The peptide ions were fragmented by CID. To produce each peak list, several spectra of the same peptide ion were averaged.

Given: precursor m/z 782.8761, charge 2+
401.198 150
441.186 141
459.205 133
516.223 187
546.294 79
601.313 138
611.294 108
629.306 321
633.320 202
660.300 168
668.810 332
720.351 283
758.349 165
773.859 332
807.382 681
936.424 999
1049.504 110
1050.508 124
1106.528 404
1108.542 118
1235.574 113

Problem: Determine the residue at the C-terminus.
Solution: It is arginine (R).

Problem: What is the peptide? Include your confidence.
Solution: VETEGIESSSNLSGR - 99%

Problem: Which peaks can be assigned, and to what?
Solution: internal TEGI = 401.20, b4-H2O = 441.19, b4 = 459.21, b5 = 516.22, y5 = 546.29, a6 = 601.31, b6-H2O = 611.29, b6 = 629.31, y6 = 633.32, y13-NH3++ = 660.30, y13++ = 668.81, y7 = 720.35, b7 = 758.35, prec-H2O++ = 773.86, y8 = 807.38, y9 = 936.42, y10 = 1049.50, y10 iso1 = 1050.51, y11 = 1106.53, y12 = 1235.57

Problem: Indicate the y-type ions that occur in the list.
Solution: y5, y6, y7, y8, y9, y10, y11, y12 and y13.

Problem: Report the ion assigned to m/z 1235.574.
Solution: It is y12 at m/z 1235.574: the last 12 residues (EGIESSSNLSGR), charge 1+.